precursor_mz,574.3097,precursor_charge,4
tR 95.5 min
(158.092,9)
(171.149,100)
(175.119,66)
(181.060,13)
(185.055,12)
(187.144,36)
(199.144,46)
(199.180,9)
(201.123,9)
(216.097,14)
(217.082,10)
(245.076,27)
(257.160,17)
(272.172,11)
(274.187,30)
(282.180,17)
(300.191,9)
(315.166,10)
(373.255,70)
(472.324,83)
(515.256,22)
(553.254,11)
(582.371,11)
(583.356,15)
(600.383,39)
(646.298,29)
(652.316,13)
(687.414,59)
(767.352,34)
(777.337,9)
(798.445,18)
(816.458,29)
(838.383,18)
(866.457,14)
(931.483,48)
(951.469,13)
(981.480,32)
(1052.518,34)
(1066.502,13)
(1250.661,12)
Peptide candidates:
1. VVTIGGMHGLVDAIDESQVVVR: confident
Mods: none
Chemical formula: C99H168N28O32S
Calculated mass: 2293.2100 Da
Matched intensity: 69%
Cleavages seen: 11 of 21
Protein match: Preprotein translocase, YajC subunit (yajC, A0A0B6AJG3)
Protein's organism: Priestia megaterium
Residues the ladder does not order: I4-A13
Peak assignments: 171.149 a2, 472.324 y4, 373.255 y3, 175.119 y1, 687.414 y6, 931.483 y8, 199.144 b2, 600.383 y5, 274.187 y2, 816.458 y7, 245.076 DE internal, 798.445 y7-18, 257.160 y2-17, 282.180 b3-18, 583.356 y5-17, 216.097 SQ internal, 1250.661 b13, 315.166 SQV internal, 217.082 ES internal, 300.191 b3, 201.123 VT internal, 158.092 y1-17

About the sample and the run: Sample: Priestia megaterium NBRC 15308 = ATCC 14581. Conditions of this sample: strain: NBRC 15308 (ATCC 14581). Proteolysis: trypsin. Source instrument: Q Exactive.